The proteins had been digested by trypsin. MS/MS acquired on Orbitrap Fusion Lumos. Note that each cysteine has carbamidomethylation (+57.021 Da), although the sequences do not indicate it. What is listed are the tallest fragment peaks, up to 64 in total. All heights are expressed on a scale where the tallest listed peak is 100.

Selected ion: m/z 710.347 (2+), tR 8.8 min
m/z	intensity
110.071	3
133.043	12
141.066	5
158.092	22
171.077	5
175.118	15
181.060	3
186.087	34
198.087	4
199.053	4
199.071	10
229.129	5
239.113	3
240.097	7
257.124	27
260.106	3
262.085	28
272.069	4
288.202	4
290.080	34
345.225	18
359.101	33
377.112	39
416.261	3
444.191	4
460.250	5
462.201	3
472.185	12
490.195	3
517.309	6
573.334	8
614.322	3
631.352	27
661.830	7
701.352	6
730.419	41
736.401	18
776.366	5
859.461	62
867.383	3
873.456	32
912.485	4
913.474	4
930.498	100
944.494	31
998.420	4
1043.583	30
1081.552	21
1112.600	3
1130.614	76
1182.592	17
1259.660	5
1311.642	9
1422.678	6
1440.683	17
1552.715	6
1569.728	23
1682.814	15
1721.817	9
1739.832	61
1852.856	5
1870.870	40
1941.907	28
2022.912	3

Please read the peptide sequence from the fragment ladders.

The precursor, m/z 710.347 with charge state 2+, has neutral mass 1418.679 Da.

y series (read from the C-terminus; start 19.018, water plus a proton):
y1 175.118: +156.100 = R
y2 288.202: +113.084 = L/I
y3 416.261: +128.059 = Q
y4 517.309: +101.048 = T
y5 631.352: +114.043 = N
y6 730.419: +99.067 = V
y7 859.461: +129.042 = E
y8 930.498: +71.037 = A
y9 1043.583: +113.085 = L/I
y10 1130.614: +87.031 = S
y11 1259.660: +129.046 = E
End of the y ladder to MH+: 160.03 = C(+57.02)

Reading the b ions from the N-terminus, with a proton (1.007) as the start:
b2 290.080: +289.073 = a gap consistent with C(+57.02) + E
b3 377.112: +87.032 = S
b4 490.195: +113.083 = L/I

We match the spectrum to CESLAEVNTQLR, calculated mass 1418.682 Da. The masses do not tell L from I, so that choice is not read from the ladders.

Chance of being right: 99%
Fragment annotation: 133.043 (a1); 158.092 (y1-NH3); 175.118 (y1); 262.085 (a2); 272.069 (b2-H2O); 288.202 (y2); 290.080 (b2); 359.101 (b3-H2O); 377.112 (b3); 416.261 (y3); 462.201 (a4); 472.185 (b4-H2O); 490.195 (b4); 517.309 (y4); 614.322 (y5-NH3); 631.352 (y5); 730.419 (y6); 859.461 (y7); 912.485 (y8-H2O); 913.474 (y8-NH3); 930.498 (y8); 1043.583 (y9); 1112.600 (y10-H2O); 1130.614 (y10); 1259.660 (y11)
Further peaks fit a co-eluting peptide: NAAMGLEEETHAHYIDVAR [z=3] - 186.087 (b2); 257.124 (b3); 345.225 (y3); 460.250 (y4); 573.334 (y5); 736.401 (y6); 873.456 (y7); 944.494 (y8); 1081.552 (y9); 1182.592 (y10); 1311.642 (y11); 1440.683 (y12); 1569.728 (y13); 1682.814 (y14); 1739.832 (y15); 1870.870 (y16); 1941.907 (y17)